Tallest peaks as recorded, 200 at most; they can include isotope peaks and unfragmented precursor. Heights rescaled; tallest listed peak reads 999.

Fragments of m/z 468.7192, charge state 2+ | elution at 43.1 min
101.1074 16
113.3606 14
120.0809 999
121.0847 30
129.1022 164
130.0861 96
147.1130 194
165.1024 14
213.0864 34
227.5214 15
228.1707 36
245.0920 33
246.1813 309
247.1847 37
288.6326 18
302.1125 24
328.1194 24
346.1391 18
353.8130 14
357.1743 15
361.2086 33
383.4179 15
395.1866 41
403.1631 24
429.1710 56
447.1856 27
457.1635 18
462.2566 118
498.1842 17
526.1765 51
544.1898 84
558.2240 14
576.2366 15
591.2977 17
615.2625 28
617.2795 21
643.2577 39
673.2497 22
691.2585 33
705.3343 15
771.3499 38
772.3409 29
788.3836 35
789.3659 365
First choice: FN[-17.0265]TETDVK
Match probability: 75%
Alternatives: another sequence or form [25%]
Neutral mass: 935.424 Da
Fragment annotation: 147.1130 -> y1, 246.1813 -> y2, 361.2086 -> y3, 462.2566 -> y4, 591.2977 -> y5, 789.3659 -> y7, 395.1866 -> y7 2+, 245.0920 -> b2, 346.1391 -> b3, 576.2366 -> b5, 691.2585 -> b6, 129.1022 -> y1-H2O, 130.0861 -> y1-NH3, 228.1707 -> y2-H2O, 771.3499 -> y7-H2O, 772.3409 -> y7-NH3, 558.2240 -> b5-H2O, 673.2497 -> b6-H2O, 101.1074 -> K immonium, 120.0809 -> F immonium, 121.0847 -> F immonium isotope, 247.1847 -> y2 isotope

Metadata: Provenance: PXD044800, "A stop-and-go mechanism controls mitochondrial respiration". The sample was sourced from Saccharomyces cerevisiae. Mitochondria solubilised in digitonin for blue-native PAGE slices, or in Laemmli buffer for SDS-PAGE sections; in-gel tryptic digestion; nano-LC C18 reversed phase; Orbitrap Exploris 480, positive mode, data-dependent HCD MS/MS, label-free. Cleaved with trypsin. The mass spectrometer used for acquisition was Orbitrap Exploris 480.